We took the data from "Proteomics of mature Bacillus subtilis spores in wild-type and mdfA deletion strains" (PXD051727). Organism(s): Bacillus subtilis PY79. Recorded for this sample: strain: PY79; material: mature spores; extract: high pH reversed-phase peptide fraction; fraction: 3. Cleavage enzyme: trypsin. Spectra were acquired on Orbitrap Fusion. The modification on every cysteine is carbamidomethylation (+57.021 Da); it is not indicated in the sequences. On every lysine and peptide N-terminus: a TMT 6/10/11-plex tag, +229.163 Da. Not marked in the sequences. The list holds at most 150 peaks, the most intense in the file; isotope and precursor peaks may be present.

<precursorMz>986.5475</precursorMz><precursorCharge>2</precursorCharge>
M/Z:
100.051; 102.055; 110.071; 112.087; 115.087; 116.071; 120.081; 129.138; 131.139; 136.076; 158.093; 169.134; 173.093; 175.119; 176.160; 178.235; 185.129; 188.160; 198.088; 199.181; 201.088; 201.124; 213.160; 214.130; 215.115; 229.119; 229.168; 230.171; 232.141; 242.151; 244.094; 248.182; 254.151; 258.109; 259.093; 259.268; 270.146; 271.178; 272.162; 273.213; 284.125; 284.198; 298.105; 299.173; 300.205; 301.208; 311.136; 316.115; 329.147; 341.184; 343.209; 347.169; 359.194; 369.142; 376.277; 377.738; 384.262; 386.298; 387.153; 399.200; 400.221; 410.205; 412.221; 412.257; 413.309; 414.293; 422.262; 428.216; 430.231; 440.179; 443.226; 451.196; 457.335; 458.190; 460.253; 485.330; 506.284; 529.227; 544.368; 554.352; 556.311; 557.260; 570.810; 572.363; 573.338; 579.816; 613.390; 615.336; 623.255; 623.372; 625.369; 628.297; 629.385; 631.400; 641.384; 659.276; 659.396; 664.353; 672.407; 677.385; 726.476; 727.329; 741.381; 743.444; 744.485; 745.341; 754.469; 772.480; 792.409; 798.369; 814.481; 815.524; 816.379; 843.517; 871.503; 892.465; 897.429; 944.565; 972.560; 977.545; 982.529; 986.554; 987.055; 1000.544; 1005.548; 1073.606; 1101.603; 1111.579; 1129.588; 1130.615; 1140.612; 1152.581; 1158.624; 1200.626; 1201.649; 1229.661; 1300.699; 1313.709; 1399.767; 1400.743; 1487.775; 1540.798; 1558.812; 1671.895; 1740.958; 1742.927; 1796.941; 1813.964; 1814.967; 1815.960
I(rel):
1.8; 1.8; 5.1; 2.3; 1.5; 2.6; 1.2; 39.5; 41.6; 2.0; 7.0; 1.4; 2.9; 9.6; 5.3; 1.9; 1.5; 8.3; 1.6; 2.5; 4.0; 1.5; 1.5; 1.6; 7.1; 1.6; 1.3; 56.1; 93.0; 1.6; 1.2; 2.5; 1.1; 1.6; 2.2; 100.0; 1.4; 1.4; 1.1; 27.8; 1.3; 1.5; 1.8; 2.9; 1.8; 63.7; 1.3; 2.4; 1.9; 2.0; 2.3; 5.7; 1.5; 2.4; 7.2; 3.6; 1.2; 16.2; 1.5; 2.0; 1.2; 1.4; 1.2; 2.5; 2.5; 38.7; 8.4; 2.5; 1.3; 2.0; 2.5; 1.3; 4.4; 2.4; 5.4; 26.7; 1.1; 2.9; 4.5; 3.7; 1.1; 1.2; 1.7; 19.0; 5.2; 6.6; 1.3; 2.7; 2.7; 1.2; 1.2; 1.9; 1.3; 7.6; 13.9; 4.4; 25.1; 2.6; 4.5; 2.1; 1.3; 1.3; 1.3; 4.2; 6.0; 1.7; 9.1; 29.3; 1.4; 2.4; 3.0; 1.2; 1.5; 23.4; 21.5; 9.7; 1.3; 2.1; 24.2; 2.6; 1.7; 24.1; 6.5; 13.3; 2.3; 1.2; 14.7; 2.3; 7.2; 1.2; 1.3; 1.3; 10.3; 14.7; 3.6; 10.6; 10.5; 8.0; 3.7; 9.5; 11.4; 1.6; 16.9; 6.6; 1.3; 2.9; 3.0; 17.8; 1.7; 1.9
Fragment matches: y1+ +R (175.119), y2+ +G (232.141), y3+ +N(deam) (347.169), y4+ +I (460.253), y5+ +I (573.338), y6+ +V (672.407), y7+ +A (743.444), y8+ +A (814.481), y9+ +G (871.503), y10+ +E (1000.544), y11+ +E (1129.588), y12+ +A (1200.626), y13+ +L (1313.709), y14+ +S (1400.743), y15+ +S (1487.775), y16+ +A (1558.812), y17+ +I (1671.895), b1+ +A (301.208), b2+ +I (414.293), b3+ +A (485.330), b4+ +S (572.363), b5+ +S (659.396), b6+ +L (772.480), b7+ +A (843.517), b8+ +E (972.560), b9+ +E (1101.603), b10+ +G (1158.624), b11+ +A (1229.661), b12+ +A (1300.699), b13+ +V (1399.767), b16+ +IIN(deam) (1740.958), y1-NH3+ (158.093), y2-H2O+ (214.130), y2-NH3+ (215.115), y4-NH3+ (443.226), y5-NH3+ (556.311), y10-H2O+ (982.529), y11-H2O+ (1111.579), y16-H2O+ (1540.798), b4-H2O+ (554.352), b5-H2O+ (641.384), b6-H2O+ (754.469), b10-H2O+ (1140.612), a1+ (273.213), a2+ (386.298), a3+ (457.335), a4+ (544.368), a5+ (631.400), a6+ (744.485), a7+ (815.524), a8+ (944.565), a9+ (1073.606), p-H2O++ (977.545), p++ (986.554), int AE-CO (173.093), int IA (185.129), int AE (201.088), int SL (201.124), int VI (213.160), int IN(deam) (229.119), int AAV (242.151), int IAS-H2O (254.151), int EGA (258.109), int EE (259.093), int IAS (272.162), int AVI (284.198), int EEG-H2O (298.105), int GAAV (299.173), int EEG (316.115), int EGAA (329.147), int IASS (359.194), int AEEG (387.153), E immonium (102.055), R-NH3 immonium (112.087), whole tag (230.171), reporter (129.138), reporter (131.139), p++ isotope (987.055)
Peptide matches:
1) AIASSLAEEGAAVIIN(deam)GR 99%
Error: -1.8 ppm; Species: Bacillus subtilis; Precursor neutral mass: 1971.080 Da; Residues the ladder does not order: none